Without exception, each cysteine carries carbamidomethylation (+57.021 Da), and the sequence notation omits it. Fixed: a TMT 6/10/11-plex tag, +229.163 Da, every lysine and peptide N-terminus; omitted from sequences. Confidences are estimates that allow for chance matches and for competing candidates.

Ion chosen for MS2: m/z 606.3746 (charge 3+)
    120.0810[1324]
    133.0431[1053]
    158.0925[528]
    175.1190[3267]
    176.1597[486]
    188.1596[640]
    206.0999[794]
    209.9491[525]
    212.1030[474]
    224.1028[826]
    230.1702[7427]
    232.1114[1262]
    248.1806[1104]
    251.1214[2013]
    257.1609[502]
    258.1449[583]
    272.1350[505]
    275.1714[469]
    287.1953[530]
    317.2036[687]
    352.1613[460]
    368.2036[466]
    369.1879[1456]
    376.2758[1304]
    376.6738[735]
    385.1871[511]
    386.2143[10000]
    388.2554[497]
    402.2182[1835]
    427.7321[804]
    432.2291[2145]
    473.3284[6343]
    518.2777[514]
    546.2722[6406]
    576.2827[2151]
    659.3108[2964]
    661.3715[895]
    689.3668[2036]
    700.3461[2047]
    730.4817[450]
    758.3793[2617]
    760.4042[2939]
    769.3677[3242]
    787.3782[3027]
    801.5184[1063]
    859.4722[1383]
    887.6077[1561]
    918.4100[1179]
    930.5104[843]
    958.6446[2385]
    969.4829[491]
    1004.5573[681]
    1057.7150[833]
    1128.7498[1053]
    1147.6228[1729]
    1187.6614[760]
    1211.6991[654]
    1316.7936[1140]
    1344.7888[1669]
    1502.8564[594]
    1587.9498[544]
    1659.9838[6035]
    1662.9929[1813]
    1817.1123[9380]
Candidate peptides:
* GDTSVAVAGKPK - 0.99
Modified residues: only the fixed ones; Elemental formula: C72[13C]12H144N17[15N]3O23; Explained intensity: 38%; Residues the ladder does not order: T3-V5, G9-K10
Fragment annotation: [(376.2758, "y1"), (473.3284, "y2"), (887.6077, "y4"), (958.6446, "y5"), (1057.7150, "y6"), (1128.7498, "y7"), (287.1953, "b1"), (402.2182, "b2"), (689.3668, "b5"), (760.4042, "b6"), (859.4722, "b7"), (930.5104, "b8"), (1344.7888, "b10"), (661.3715, "a5"), (1316.7936, "a10"), (1817.1123, "precursor"), (258.1449, "int(SVA)"), (230.1702, "cleaved tag")]

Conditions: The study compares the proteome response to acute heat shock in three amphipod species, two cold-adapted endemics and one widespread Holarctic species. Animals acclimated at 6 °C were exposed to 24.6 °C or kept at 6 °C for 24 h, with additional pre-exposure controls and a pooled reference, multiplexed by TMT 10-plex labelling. Conditions of this sample: organism: Eulimnogammarus cyaneus; material: whole body; mixed conditions: heat shock (24.6 °C, 24 h), control 6 °C before and after exposition, pooled reference. Protease used: trypsin. The measurements were made on Q Exactive. Note that fragments of known charge are reported as if singly charged.